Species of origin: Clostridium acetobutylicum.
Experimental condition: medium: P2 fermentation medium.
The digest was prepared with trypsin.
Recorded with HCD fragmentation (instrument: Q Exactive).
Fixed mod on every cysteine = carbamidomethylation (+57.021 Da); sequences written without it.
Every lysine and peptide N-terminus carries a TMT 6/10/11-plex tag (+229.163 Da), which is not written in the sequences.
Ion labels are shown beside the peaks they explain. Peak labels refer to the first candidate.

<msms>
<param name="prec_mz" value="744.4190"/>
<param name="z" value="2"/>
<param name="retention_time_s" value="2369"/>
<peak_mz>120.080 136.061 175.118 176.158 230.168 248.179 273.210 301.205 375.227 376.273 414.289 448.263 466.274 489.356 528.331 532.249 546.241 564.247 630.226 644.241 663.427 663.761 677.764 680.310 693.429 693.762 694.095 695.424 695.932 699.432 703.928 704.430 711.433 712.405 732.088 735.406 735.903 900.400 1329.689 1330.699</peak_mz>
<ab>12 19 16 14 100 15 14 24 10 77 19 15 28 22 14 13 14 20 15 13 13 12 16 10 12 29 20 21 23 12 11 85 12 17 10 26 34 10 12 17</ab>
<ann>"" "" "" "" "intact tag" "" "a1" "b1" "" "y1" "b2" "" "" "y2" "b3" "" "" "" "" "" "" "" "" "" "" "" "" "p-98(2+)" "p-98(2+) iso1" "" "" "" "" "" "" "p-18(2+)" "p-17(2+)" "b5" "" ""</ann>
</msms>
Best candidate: ALNEY(ph)VLK, near certain, 99%
Monoisotopic mass: 1486.8202 Da; Precursor error: +2.2 ppm; Intensity explained: 44%; Bond coverage: 6 of 7; Protein match: Xanthine phosphoribosyltransferase (xpt, Q97KP4); Residues: 14-21; Species: Clostridium acetobutylicum; Observed mass: 1486.823 Da; Residues the ladder does not order: E4-Y5